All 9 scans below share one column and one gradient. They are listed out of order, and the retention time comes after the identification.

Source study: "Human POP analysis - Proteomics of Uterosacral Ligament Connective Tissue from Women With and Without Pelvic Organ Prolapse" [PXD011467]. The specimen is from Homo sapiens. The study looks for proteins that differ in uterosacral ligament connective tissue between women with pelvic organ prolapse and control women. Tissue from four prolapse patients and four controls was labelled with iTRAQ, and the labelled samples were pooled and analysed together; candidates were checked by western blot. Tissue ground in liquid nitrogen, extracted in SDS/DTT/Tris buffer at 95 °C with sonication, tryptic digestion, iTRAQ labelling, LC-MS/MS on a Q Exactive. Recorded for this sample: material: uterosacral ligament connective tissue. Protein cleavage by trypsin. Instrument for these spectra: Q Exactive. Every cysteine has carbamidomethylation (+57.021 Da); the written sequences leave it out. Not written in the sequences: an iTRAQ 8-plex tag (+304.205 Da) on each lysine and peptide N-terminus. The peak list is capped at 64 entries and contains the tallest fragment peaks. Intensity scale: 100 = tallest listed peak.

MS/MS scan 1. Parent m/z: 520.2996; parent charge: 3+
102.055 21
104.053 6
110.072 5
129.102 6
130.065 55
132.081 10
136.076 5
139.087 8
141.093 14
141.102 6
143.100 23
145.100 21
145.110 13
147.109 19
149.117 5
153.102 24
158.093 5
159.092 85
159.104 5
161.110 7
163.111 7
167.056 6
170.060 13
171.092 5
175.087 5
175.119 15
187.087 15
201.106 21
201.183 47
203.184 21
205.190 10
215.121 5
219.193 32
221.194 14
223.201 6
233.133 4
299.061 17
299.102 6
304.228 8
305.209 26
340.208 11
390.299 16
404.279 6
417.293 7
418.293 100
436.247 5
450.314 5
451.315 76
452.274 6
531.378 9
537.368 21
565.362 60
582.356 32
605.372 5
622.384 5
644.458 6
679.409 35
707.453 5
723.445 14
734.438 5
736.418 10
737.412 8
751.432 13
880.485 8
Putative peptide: LFWEPMK
Conf.: 0.99
Runners-up: none
Peak annotations: 451.32 [y_1 +K] | 582.36 [y_2 +M] | 679.41 [y_3 +P] | 340.21 [y_3 2+] | 418.29 [b_1 +L] | 565.36 [b_2 +F] | 880.49 [b_4 +WE] | 390.30 [a_1] | 537.37 [a_2] | 723.45 [a_3] | 102.06 [imm. E] | 104.05 [imm. M] | 159.09 [imm. W] | 305.21 [tag ion]
tR = 58.7 min

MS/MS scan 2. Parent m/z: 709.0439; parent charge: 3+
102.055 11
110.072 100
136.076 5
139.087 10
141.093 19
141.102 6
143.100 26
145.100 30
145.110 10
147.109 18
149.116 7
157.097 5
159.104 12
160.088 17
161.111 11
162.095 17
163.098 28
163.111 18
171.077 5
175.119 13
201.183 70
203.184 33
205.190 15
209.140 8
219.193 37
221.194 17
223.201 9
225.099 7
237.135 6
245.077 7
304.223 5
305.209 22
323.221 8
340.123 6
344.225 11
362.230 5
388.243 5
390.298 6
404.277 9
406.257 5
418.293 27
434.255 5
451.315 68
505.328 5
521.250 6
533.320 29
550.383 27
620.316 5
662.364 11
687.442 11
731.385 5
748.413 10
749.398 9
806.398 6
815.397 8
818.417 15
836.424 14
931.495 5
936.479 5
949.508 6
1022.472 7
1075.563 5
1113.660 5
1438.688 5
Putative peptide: IDESSLTGESDHVK
Conf.: 0.99
Runners-up: none
Peak annotations: 451.32 [y_1 +K] | 550.38 [y_2 +V] | 687.44 [y_3 +H] | 344.23 [y_3 2+] | 1075.56 [y_7] | 418.29 [b_1 +I] | 533.32 [b_2 +D] | 662.36 [b_3 +E] | 749.40 [b_4 +S] | 836.42 [b_5 +S] | 949.51 [b_6 +L] | 1438.69 [b_11] | 731.39 [b_4-H2O] | 818.42 [b_5-H2O] | 931.50 [b_6-H2O] | 390.30 [a_1] | 505.33 [a_2] | 340.12 [int SDH] | 102.06 [imm. E] | 110.07 [imm. H] | 305.21 [tag ion]
tR = 35.7 min

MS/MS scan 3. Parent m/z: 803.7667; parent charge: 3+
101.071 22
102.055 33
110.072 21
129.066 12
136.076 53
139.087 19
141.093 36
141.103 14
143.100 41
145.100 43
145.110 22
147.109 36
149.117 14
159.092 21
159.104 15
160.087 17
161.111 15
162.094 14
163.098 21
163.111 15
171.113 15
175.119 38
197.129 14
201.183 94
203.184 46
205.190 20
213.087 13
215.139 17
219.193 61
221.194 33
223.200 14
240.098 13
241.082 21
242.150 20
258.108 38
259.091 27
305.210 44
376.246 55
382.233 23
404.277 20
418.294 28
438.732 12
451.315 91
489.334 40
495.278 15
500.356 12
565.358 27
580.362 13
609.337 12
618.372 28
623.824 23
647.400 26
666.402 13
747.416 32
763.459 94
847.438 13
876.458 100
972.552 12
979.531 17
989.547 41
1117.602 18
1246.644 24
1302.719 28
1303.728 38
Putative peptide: AIEEELQEIASEPTNK
Conf.: 0.99
Runners-up: none
Peak annotations: 451.32 [y_1 +K] | 565.36 [y_2 +N] | 666.40 [y_3 +T] | 763.46 [y_4 +P] | 382.23 [y_4 2+] | 979.53 [y_6 +SE] | 376.25 [b_1 +A] | 489.33 [b_2 +I] | 618.37 [b_3 +E] | 747.42 [b_4 +E] | 876.46 [b_5 +E] | 989.55 [b_6 +L] | 1117.60 [b_7 +Q] | 1246.64 [b_8 +E] | 101.07 [imm. Q] | 102.06 [imm. E] | 305.21 [tag ion]
tR = 65.7 min

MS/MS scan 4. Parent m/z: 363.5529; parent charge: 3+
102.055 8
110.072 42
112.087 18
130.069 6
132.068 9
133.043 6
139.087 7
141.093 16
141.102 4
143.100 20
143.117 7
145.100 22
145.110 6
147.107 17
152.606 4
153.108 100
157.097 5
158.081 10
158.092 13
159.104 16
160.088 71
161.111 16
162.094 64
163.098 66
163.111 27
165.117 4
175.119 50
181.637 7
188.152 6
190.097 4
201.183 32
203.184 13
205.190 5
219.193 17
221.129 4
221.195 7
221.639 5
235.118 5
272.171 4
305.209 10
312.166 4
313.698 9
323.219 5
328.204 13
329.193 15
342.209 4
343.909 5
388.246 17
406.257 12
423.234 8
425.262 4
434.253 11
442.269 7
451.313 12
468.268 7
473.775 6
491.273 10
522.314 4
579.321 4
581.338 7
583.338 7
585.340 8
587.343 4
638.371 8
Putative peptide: EGLRGPR
Conf.: 0.98
Runners-up: none
Peak annotations: 175.12 [y_1 +R] | 272.17 [y_2 +P] | 329.19 [y_3 +G] | 328.20 [y_6 2+ +GLR] | 434.25 [b_1 +E] | 491.27 [b_2 +G] | 158.09 [y_1-NH3] | 312.17 [y_3-NH3] | 468.27 [y_4-NH3] | 638.37 [y_6-NH3] | 406.26 [a_1] | 102.06 [imm. E] | 112.09 [imm. R-NH3]
tR = 14.2 min

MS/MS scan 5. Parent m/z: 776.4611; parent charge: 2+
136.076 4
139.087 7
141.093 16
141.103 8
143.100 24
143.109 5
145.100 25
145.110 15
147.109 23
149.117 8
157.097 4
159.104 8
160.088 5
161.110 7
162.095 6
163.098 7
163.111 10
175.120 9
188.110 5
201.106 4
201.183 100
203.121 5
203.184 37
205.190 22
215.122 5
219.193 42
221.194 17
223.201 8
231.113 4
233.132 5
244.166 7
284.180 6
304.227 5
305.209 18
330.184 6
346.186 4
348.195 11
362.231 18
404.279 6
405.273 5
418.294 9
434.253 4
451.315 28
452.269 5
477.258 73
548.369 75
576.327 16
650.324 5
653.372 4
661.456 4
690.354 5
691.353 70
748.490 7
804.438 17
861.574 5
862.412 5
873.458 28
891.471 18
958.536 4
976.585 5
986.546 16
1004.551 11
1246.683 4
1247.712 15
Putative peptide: GDVDISLPK
Conf.: 0.99
Runners-up: none
Peak annotations: 451.32 [y_1 +K] | 548.37 [y_2 +P] | 661.46 [y_3 +L] | 748.49 [y_4 +S] | 861.57 [y_5 +I] | 976.59 [y_6 +D] | 362.23 [b_1 +G] | 477.26 [b_2 +D] | 576.33 [b_3 +V] | 691.35 [b_4 +D] | 804.44 [b_5 +I] | 891.47 [b_6 +S] | 1004.55 [b_7 +L] | 873.46 [b_6-H2O] | 986.55 [b_7-H2O] | 305.21 [tag ion]
tR = 41.3 min

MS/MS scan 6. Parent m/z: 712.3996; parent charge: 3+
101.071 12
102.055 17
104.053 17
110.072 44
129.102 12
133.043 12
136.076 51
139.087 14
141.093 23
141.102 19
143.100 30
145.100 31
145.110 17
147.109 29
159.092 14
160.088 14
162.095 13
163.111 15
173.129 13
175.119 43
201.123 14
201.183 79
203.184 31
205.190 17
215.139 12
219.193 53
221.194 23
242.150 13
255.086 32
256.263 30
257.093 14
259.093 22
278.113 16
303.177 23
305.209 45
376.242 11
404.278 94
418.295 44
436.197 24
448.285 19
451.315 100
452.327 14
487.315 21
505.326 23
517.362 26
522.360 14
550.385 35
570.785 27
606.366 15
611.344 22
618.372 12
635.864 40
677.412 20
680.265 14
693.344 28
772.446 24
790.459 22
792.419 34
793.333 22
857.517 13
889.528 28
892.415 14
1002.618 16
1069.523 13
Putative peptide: VTPSTVLLQVLEDTCR
Conf.: 0.90
Runners-up: none
Peak annotations: 175.12 [y_1 +R] | 436.20 [y_3 +TC] | 680.27 [y_5 +ED] | 892.42 [y_7 +VL] | 404.28 [b_1 +V] | 505.33 [b_2 +T] | 790.46 [b_5 +PST] | 889.53 [b_6 +V] | 1002.62 [b_7 +L] | 487.32 [b_2-H2O] | 772.45 [b_5-H2O] | 101.07 [imm. Q] | 102.06 [imm. E] | 133.04 [imm. C(cam)]
tR = 86.1 min

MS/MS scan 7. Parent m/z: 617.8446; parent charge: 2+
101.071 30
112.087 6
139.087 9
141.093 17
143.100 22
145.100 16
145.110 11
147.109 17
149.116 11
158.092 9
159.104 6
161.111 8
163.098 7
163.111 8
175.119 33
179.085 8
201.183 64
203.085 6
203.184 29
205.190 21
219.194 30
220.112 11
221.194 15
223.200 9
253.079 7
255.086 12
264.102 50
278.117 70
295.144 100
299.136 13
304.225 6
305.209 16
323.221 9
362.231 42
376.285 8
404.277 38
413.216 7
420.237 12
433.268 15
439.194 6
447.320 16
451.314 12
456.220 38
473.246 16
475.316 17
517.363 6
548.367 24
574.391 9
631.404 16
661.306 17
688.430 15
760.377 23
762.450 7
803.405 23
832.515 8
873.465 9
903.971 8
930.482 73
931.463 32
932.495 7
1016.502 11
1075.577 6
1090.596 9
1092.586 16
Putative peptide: GIVGMP[Oxidation]GQR
Conf.: 0.98
Runners-up: none
Peak annotations: 175.12 [y_1 +R] | 473.25 [y_4 +P[Oxidation]GQ] | 661.31 [y_6 +GM] | 760.38 [y_7 +V] | 873.47 [y_8 +I] | 362.23 [b_1 +G] | 475.32 [b_2 +I] | 574.39 [b_3 +V] | 631.40 [b_4 +G] | 762.45 [b_5 +M] | 158.09 [y_1-NH3] | 456.22 [y_4-NH3] | 447.32 [a_2] | 299.14 [int P[Oxidation]GQ] | 101.07 [imm. Q] | 112.09 [imm. R-NH3]
tR = 24.6 min

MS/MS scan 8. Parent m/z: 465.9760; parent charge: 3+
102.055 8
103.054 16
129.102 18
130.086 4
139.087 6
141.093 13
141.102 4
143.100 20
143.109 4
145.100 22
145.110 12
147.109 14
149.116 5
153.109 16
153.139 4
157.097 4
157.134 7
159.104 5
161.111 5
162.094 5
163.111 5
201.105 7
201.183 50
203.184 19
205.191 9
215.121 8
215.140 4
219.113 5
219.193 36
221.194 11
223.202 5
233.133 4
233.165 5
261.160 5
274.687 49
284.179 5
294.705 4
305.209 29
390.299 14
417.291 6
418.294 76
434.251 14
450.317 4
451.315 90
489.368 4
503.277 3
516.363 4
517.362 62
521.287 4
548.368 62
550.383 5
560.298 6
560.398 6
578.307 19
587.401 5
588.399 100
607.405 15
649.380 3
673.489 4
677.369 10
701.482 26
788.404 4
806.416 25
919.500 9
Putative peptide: IVALFPK
Conf.: 0.99
Runners-up: none
Peak annotations: 451.32 [y_1 +K] | 548.37 [y_2 +P] | 274.69 [y_2 2+] | 418.29 [b_1 +I] | 517.36 [b_2 +V] | 588.40 [b_3 +A] | 701.48 [b_4 +L] | 390.30 [a_1] | 489.37 [a_2] | 673.49 [a_4] | 233.17 [int LF-CO] | 261.16 [int LF] | 305.21 [tag ion]
Further peaks fit a co-eluting peptide: ESGVELFAIGVK/4 at m/z 465.03, with 521.29 [b_2] | 550.38 [y_2] | 578.31 [b_3] | 607.41 [y_3] | 677.37 [b_4] | 806.42 [b_5] | 919.50 [b_6]
tR = 60.8 min

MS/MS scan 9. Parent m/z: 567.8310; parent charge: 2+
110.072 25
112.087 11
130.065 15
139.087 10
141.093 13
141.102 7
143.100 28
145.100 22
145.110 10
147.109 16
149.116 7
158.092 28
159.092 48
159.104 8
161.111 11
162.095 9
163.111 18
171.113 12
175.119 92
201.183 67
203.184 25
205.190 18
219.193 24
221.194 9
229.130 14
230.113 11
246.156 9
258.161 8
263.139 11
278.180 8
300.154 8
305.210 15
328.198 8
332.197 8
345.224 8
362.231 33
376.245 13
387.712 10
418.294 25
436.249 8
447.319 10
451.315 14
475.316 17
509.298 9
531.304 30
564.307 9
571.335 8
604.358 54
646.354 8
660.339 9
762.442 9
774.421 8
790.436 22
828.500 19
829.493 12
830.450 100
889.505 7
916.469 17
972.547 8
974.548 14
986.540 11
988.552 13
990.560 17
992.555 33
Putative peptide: GLEWIGR
Conf.: 0.85
Runners-up: none
Peak annotations: 175.12 [y_1 +R] | 345.22 [y_3 +IG] | 531.30 [y_4 +W] | 660.34 [y_5 +E] | 362.23 [b_1 +G] | 475.32 [b_2 +L] | 604.36 [b_3 +E] | 790.44 [b_4 +W] | 158.09 [y_1-NH3] | 328.20 [y_3-NH3] | 447.32 [a_2] | 762.44 [a_4] | 112.09 [imm. R-NH3] | 159.09 [imm. W] | 305.21 [tag ion]
tR = 39.8 min